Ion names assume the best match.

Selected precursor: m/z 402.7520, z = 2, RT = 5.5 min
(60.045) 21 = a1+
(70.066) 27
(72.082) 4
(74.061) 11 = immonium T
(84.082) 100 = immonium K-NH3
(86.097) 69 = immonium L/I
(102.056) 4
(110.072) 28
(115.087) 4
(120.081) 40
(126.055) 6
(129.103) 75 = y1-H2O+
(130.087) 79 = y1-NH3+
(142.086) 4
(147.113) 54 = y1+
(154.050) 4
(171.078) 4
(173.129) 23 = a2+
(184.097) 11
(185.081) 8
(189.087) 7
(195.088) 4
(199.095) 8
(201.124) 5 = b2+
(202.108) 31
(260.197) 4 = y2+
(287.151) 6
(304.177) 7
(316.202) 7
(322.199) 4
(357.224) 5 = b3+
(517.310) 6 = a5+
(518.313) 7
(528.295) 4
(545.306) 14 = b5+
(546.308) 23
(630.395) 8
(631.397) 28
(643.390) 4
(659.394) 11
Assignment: SLRTSLK (0.85)
PTMs: none; Molecular formula: C34H65N11O11; Calculated monoisotopic mass: 803.4865 Da; Precursor mass error: +3.7 ppm; Intensity explained: 61%; Bonds covered: 4 of 6; Source protein: Large ribosomal subunit protein uL18 (rplR, A0A0K2G9N2); Position in protein: 61-67; Measured neutral mass: 803.489 Da; Order taken from the database: S1-L2, T4-S5

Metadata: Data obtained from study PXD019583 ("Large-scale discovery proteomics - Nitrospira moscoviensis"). Sampled organism(s): Nitrospira moscoviensis. The sample: strain: M-1; genome: NZ_CP011801.1; material: cells; medium: NOB mineral salts medium with nitrite; setting: membrane bioreactor, steady state; extract: membrane protein fraction (DDM solubilised). The enzyme used for digestion was trypsin. Acquisition was done on Q Exactive.